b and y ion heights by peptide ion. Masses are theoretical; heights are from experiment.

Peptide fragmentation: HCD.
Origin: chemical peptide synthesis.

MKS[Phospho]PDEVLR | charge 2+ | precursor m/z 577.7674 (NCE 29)
175.1190 (12.00%) "y1"
260.1427 (60.01%) "b2"
288.2030 (5.00%) "y2"
387.2714 (6.00%) "y3"
427.1411 (6.00%) "b3"
512.2472 (29.00%) "y8++"
516.3140 (10.00%) "y4"
631.3409 (6.00%) "y5"
728.3937 (100.00%) "y6"
895.3921 (39.99%) "y7"
1023.4871 (5.00%) "y8"

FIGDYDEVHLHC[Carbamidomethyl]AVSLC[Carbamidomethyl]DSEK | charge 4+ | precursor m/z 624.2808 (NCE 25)
261.1598 (8.00%) "b2"
519.8979 (2.00%) "b13+++"
638.2450 (4.00%) "y5"
687.9717 (9.00%) "y17+++"
726.3140 (4.00%) "y18+++"
745.3212 (100.00%) "y19+++"
751.3291 (3.00%) "y6"
778.3532 (4.00%) "y13++"
779.3432 (3.00%) "b13++"
783.0158 (11.00%) "y20+++"
783.3368 (6.00%) "b20+++"
827.8875 (5.00%) "y14++"
828.8774 (2.00%) "b14++"
838.3611 (11.00%) "y7"
892.4088 (3.00%) "y15++"
937.4295 (4.00%) "y8"
949.9222 (6.00%) "y16++"
1008.4666 (1.00%) "y9"
1031.4539 (2.00%) "y17++"

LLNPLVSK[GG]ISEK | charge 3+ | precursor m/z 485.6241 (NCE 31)
147.1128 (11.00%) "y1"
227.1754 (34.01%) "b2"
276.1554 (6.00%) "y2"
341.2183 (23.00%) "b3"
363.1874 (29.00%) "y3"
403.2243 (9.00%) "y6++"
438.2711 (17.00%) "b4"
452.7585 (5.00%) "y7++"
476.2715 (27.00%) "y4"
509.3006 (4.00%) "y8++"
551.3552 (11.00%) "b5"
557.8270 (100.00%) "y9++"
614.8484 (21.00%) "y10++"
650.4236 (3.00%) "b6"
671.3904 (1.00%) "y11++"
718.4094 (13.00%) "y5"
805.4414 (77.00%) "y6"
904.5098 (54.98%) "y7"
1017.5939 (11.00%) "y8"
1114.6466 (9.00%) "y9"

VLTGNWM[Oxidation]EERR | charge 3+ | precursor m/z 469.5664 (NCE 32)
175.1190 (15.69%) "y1"
213.1598 (19.60%) "b2"
331.2201 (15.69%) "y2"
460.2627 (5.88%) "y3"
461.7136 (1.96%) "y6++"
518.7351 (3.92%) "y7++"
547.2458 (19.60%) "y8++"
597.7697 (100.00%) "y9++"
654.3117 (29.42%) "y10++"

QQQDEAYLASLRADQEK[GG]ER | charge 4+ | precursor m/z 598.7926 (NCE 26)
304.1616 (1.00%) "y2"
472.9112 (3.00%) "y11+++"
500.2100 (1.00%) "b4"
510.6059 (4.00%) "y12+++"
546.2994 (2.00%) "y3"
564.9603 (3.00%) "y13+++"
573.2865 (2.00%) "y8++"
629.2526 (6.00%) "b5"
629.8286 (7.00%) "y9++"
673.3445 (41.99%) "y10++"
675.3420 (1.00%) "y4"
700.2897 (23.00%) "b6"
708.8631 (100.00%) "y11++"
765.4052 (41.99%) "y12++"
803.4006 (1.00%) "y5"
846.9368 (12.00%) "y13++"
863.3530 (18.99%) "b7"
882.4554 (3.00%) "y14++"

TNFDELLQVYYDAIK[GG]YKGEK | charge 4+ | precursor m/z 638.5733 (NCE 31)
147.1128 (6.00%) "y1"
216.0979 (16.00%) "b2"
333.1768 (12.00%) "y3"
363.1663 (3.00%) "b3"
433.7402 (2.00%) "y6++"
443.5663 (2.00%) "y10+++"
461.2718 (5.00%) "y4"
478.1932 (4.00%) "b4"
490.2822 (3.00%) "y7++"
497.9208 (6.00%) "y11+++"
525.8007 (10.00%) "y8++"
583.3142 (24.00%) "y9++"
607.2358 (17.00%) "b5"
611.3245 (1.00%) "y14+++"
624.3351 (12.00%) "y5"
664.8459 (60.99%) "y10++"
720.3199 (38.99%) "b6"
746.3776 (100.00%) "y11++"
779.3985 (2.00%) "y18+++"
795.9117 (64.01%) "y12++"
833.4039 (12.00%) "b7"
859.9410 (33.01%) "y13++"
866.4730 (18.01%) "y6"
916.4831 (12.00%) "y14++"
961.4625 (8.00%) "b8"
973.0251 (3.00%) "y15++"
979.5571 (6.00%) "y7"
1037.5464 (3.00%) "y16++"
1050.5942 (7.00%) "y8"
1060.5310 (3.00%) "b9"
1095.0599 (2.00%) "y17++"
1165.6212 (9.00%) "y9"
1328.6844 (5.00%) "y10"
1491.7478 (2.00%) "y11"

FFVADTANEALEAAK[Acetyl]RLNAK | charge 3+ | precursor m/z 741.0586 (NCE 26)
147.1128 (2.00%) "y1"
218.1499 (2.00%) "y2"
295.1441 (45.00%) "b2"
332.1928 (2.00%) "y3"
394.2125 (11.00%) "b3"
465.2496 (2.00%) "b4"
678.3857 (2.00%) "y12++"
735.4072 (9.00%) "y13++"
770.9257 (11.00%) "y14++"
821.4496 (21.00%) "y15++"
842.5207 (2.00%) "y7"
878.9630 (39.99%) "y16++"
913.5578 (3.00%) "y8"
914.4816 (85.99%) "y17++"
964.0158 (100.00%) "y18++"
1037.5500 (7.00%) "y19++"
1038.0315 (7.00%) "b19++"
1042.6003 (3.00%) "y9"
1155.6844 (2.00%) "y10"
1226.7216 (2.00%) "y11"

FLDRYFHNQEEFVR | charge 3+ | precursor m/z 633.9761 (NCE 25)
175.1190 (26.10%) "y1"
261.1598 (8.70%) "b2"
421.2558 (21.74%) "y3"
461.2249 (17.40%) "y7++"
490.2429 (86.96%) "b7++"
529.7543 (39.14%) "y8++"
532.2878 (4.35%) "b4"
547.2643 (100.00%) "b8++"
550.2984 (39.14%) "y4"
603.2885 (4.35%) "y9++"
611.2936 (56.54%) "b9++"
675.8149 (39.14%) "b10++"
679.3409 (73.93%) "y5"
695.3511 (4.35%) "b5"
740.3362 (26.10%) "b11++"
807.3995 (65.23%) "y6"
813.8704 (21.74%) "b12++"
820.3842 (56.54%) "y12++"
842.4196 (56.54%) "b6"
863.4046 (13.05%) "b13++"
876.9263 (21.74%) "y13++"
921.4424 (82.62%) "y7"
979.4785 (39.14%) "b7"

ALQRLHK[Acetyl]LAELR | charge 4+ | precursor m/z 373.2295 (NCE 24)
175.1190 (23.00%) "y1"
185.1284 (12.00%) "b2"
288.2030 (68.02%) "y2"
297.1837 (7.00%) "b7+++"
360.2192 (3.00%) "b6++"
386.2398 (6.00%) "y6++"
393.2437 (1.00%) "y9+++"
417.2456 (66.99%) "y3"
435.9298 (74.02%) "y10+++"
445.2720 (100.00%) "b7++"
454.7693 (3.00%) "y7++"
469.2881 (1.00%) "b4"
473.6245 (75.98%) "y11+++"
488.2827 (40.99%) "y4"
501.8140 (56.01%) "b8++"
537.3326 (18.01%) "b9++"
582.3722 (1.00%) "b5"
589.3618 (5.00%) "y9++"
601.3668 (25.00%) "y5"
601.8538 (2.00%) "b10++"
653.3911 (8.00%) "y10++"
719.4311 (9.00%) "b6"
771.4723 (10.00%) "y6"
889.5366 (1.00%) "b7"

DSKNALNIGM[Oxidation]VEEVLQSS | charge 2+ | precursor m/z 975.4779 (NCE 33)
106.0499 (36.77%) "y1"
193.0819 (17.65%) "y2"
203.0663 (5.88%) "b2"
321.1405 (86.77%) "y3"
331.1612 (16.17%) "b3"
434.2245 (29.42%) "y4"
445.2041 (33.81%) "b4"
457.2405 (22.06%) "b9++"
516.2413 (52.93%) "b5"
530.7582 (39.70%) "b10++"
533.2930 (5.88%) "y5"
580.2924 (17.65%) "b11++"
629.3253 (83.84%) "b6"
644.8137 (25.00%) "b12++"
709.3350 (69.14%) "b13++"
743.3682 (66.16%) "b7"
758.8692 (17.65%) "b14++"
856.4523 (100.00%) "b8"
913.4738 (17.65%) "b9"
1060.5092 (29.42%) "b10"
1159.5776 (25.00%) "b11"
1288.6201 (13.23%) "b12"
1417.6627 (27.93%) "b13"
1434.7145 (5.88%) "y13"
1516.7312 (8.83%) "b14"

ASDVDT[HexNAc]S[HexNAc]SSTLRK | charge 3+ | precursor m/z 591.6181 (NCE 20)
159.0764 (39.99%) "b2"
274.1034 (17.00%) "b3"
373.1718 (10.00%) "b4"
488.1987 (13.00%) "b5"
643.3277 (5.00%) "y8++"
700.8412 (60.01%) "y9++"
750.3754 (46.00%) "y10++"
807.8889 (100.00%) "y11++"
851.4049 (21.00%) "y12++"